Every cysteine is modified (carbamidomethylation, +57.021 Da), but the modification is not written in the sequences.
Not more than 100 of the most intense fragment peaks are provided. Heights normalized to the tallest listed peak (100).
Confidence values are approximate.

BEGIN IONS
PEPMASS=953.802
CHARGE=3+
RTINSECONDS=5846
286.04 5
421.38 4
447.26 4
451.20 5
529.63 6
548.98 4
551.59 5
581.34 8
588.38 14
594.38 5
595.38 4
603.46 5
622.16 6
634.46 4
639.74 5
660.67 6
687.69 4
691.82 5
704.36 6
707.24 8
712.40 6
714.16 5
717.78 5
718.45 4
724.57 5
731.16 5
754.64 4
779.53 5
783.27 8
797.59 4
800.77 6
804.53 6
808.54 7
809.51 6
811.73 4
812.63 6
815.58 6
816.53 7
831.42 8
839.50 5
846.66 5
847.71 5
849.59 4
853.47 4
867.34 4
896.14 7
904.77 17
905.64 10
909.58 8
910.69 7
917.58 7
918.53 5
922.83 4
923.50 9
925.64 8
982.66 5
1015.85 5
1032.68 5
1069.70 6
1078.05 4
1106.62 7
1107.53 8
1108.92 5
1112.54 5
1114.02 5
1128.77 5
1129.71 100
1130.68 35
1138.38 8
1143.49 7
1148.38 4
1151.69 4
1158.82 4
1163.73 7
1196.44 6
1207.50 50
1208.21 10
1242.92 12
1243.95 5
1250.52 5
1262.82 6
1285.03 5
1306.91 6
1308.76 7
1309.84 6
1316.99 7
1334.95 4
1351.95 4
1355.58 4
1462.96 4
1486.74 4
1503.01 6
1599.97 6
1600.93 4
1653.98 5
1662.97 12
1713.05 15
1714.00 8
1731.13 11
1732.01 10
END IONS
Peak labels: -
Top hit: none found
Measured neutral mass: 2858.384 Da

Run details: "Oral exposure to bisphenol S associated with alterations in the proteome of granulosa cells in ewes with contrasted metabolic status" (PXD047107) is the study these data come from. The sample analysed here came from Ovis aries. Recorded for this sample: strain: Ile-de-France; material: granulosa cells from preovulatory follicles; fraction: gel band 3. Digestion: trypsin. The peptides were measured on LTQ Orbitrap Velos. Fragments were measured at unit resolution, so match them within 0.5 m/z.